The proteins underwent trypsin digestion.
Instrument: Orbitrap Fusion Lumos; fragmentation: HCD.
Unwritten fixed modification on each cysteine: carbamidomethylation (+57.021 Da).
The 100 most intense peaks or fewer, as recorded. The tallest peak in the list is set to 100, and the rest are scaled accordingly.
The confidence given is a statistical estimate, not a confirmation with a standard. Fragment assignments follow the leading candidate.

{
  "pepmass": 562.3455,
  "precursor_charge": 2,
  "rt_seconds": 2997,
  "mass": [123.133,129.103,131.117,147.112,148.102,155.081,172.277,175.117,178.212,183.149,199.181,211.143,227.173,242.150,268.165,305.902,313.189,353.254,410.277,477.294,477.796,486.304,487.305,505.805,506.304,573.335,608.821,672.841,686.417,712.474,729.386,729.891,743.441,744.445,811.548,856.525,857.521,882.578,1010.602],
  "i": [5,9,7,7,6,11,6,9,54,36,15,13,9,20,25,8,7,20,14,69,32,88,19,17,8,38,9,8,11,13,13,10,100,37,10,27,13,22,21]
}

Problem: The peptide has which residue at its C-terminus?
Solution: Lysine, symbol K.

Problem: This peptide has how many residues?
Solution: Residue count: 10.

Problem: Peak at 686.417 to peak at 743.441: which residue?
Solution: The separation is 57.024, consistent with glycine (G) at residue mass 57.021.

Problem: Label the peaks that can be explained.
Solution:
m/z 129.103: y1-H2O
m/z 147.112: y1
m/z 155.081: int(GP)
m/z 183.149: int(PL-CO)
m/z 211.143: int(PL)
m/z 268.165: b3
m/z 477.294: y8^2+
m/z 477.796: y8^2+ isotope
m/z 486.304: y3
m/z 487.305: y3 isotope
m/z 505.805: y9^2+
m/z 506.304: y9^2+ isotope
m/z 573.335: y4
m/z 686.417: y5
m/z 743.441: y6
m/z 744.445: y6 isotope
m/z 856.525: y7
m/z 857.521: y7 isotope
m/z 1010.602: y9

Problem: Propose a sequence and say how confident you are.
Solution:
1. IGPLGLSPK[+114.0429]K	firm

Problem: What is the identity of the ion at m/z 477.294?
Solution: The m/z 477.294 peak is y8^2+, meaning the last 8 residues (PLGLSPKK), charge 2+.